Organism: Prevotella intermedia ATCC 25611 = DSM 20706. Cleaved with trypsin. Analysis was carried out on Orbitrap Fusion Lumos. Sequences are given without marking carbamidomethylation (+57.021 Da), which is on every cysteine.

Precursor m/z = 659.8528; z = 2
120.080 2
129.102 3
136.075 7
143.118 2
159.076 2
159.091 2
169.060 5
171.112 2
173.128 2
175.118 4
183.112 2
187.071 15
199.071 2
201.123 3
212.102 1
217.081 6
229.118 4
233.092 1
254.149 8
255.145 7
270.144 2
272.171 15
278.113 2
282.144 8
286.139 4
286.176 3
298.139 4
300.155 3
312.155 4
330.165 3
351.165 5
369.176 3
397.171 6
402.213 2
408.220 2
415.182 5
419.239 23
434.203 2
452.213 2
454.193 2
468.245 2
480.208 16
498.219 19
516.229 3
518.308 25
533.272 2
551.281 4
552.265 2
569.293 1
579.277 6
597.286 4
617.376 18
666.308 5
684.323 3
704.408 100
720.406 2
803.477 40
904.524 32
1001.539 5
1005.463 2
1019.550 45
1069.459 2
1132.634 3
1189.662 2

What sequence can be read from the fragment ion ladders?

The 2+ precursor at m/z 659.8528 corresponds to a neutral mass of 1317.691 Da.

The y series is read from the C-terminus and starts from water plus a proton (19.018):
y1 175.118: +156.100 = R
y2 272.171: +97.053 = P
y3 419.239: +147.068 = F
y4 518.308: +99.069 = V
y5 617.376: +99.068 = V
y6 704.408: +87.032 = S
y7 803.477: +99.069 = V
y8 904.524: +101.047 = T
y9 1019.550: +115.026 = D
y10 1132.634: +113.084 = L/I
y11 1189.662: +57.028 = G
Step from the final y ion to the whole peptide (MH+): 129.04 = E

The b-ion series, read from the N-terminus, with a start of 1.007 (one proton):
b 187.071: +186.064 = possibly W, or A + D, or E + G (order not shown)
b 300.155: +113.084 = L/I
b 415.182: +115.027 = D
b 516.229: +101.047 = T

Result: EGLDTVSVVFPR, 1317.693 Da (calculated). Note that the steps do not separate L from I.

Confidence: 0.99
Peak annotations: 704.408 -> y6; 1019.550 -> y9; 803.477 -> y7; 904.524 -> y8; 518.308 -> y4; 419.239 -> y3; 498.219 -> b5-H2O; 617.376 -> y5; 187.071 -> b2; 272.171 -> y2; 282.144 -> b3-H2O; 255.145 -> y2-NH3; 397.171 -> b4-H2O; 217.081 -> DT internal; 1001.539 -> y9-H2O; 169.060 -> b2-H2O; 415.182 -> b4; 229.118 -> LD internal; 175.118 -> y1; 597.286 -> b6-H2O; 286.139 -> GLD internal; 312.155 -> LDT-H2O internal; 300.155 -> b3; 201.123 -> TV internal; 684.323 -> b7-H2O; 1132.634 -> y10; 516.229 -> b5; 330.165 -> LDT internal; 286.176 -> VSV internal; 173.128 -> TV-CO internal; 1189.662 -> y11; 402.213 -> y3-NH3; 199.071 -> DT-H2O internal; 183.112 -> TV-H2O internal; 120.080 -> imm. F; 171.112 -> GL internal; 159.076 -> a2; 143.118 -> GL-CO internal